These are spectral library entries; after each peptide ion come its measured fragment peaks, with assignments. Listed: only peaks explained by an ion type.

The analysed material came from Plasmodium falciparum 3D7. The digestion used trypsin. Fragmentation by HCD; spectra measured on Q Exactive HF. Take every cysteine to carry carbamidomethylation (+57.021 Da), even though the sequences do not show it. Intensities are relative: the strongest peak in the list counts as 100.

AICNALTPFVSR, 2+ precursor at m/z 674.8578
120.081:28 (immonium F)
133.043:79 (immonium C(cam))
157.134:70 (a2+)
175.119:28 (y1+)
185.128:33 (b2+)
245.127:15 (y2-NH3+)
262.150:16 (y2+)
275.080:44 (int(CN))
299.172:11 (int(NAL))
346.118:57 (int(CNA))
361.218:13 (y3+)
530.237:16 (b5+)
588.312:16 (y5-NH3+)
605.339:100 (y5+)
706.388:79 (y6+)
819.472:82 (y7+)
890.503:48 (y8+)
1004.548:53 (y9+)
1147.558:11 (y10-NH3+)
1164.581:33 (y10+)
Conf.: 0.99

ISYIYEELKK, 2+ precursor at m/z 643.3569
129.102:43 (y1-H2O+)
130.087:15 (y1-NH3+)
136.076:100 (immonium Y)
147.113:22 (y1+)
173.128:20 (a2+)
201.123:16 (b2+)
223.108:13 (int(SY-CO))
242.186:7 (int(LK))
249.160:22 (int(YI-CO))
251.102:8 (int(SY))
275.208:11 (y2+)
277.154:9 (int(YI))
293.112:10 (int(YE))
346.175:17 (b3-H2O+)
364.185:8 (b3+)
388.290:9 (y3+)
422.153:19 (int(YEE))
517.335:8 (y4+)
646.372:8 (y5+)
809.437:34 (y6+)
922.529:15 (y7+)
1085.569:9 (y8+)
1172.614:12 (y9+)
Conf.: 0.99